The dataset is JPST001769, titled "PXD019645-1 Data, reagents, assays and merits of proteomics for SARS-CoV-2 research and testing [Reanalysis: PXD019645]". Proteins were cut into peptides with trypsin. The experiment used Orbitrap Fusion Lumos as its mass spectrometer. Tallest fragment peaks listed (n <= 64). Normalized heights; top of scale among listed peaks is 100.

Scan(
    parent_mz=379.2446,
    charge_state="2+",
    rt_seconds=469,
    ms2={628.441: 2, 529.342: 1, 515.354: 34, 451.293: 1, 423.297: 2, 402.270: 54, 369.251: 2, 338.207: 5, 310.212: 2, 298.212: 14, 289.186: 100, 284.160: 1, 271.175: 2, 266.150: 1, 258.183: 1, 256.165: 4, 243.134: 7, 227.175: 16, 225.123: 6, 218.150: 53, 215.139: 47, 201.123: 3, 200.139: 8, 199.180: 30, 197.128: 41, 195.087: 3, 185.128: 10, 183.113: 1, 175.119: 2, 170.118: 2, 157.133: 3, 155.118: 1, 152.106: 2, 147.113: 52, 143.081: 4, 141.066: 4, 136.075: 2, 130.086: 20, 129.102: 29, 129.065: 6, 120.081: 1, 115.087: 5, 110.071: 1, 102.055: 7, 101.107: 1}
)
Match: ELLIAAK [60%] or EILLAAK [35%] or ELLLAAK [5%]
The I/L forms fit the peaks equally well.
Peaks accounted for (top candidate): 289.19 = y3, 402.27 = y4, 218.15 = y2, 147.11 = y1, 215.14 = a2, 515.35 = y5, 199.18 = LL-CO internal, 129.10 = y1-H2O, 130.09 = y1-NH3, 227.18 = LL internal, 298.21 = LIA internal, 185.13 = IA internal, 200.14 = y2-H2O, 102.06 = a1, 243.13 = b2, 225.12 = b2-H2O, 338.21 = b3-H2O, 115.09 = AA-CO internal, 256.17 = IAA internal, 143.08 = AA internal, 201.12 = y2-NH3, 157.13 = IA-CO internal, 369.25 = LIAA internal, 628.44 = y6, 271.18 = y3-H2O, 258.18 = y5^2+, 101.11 = imm K, 451.29 = b4-H2O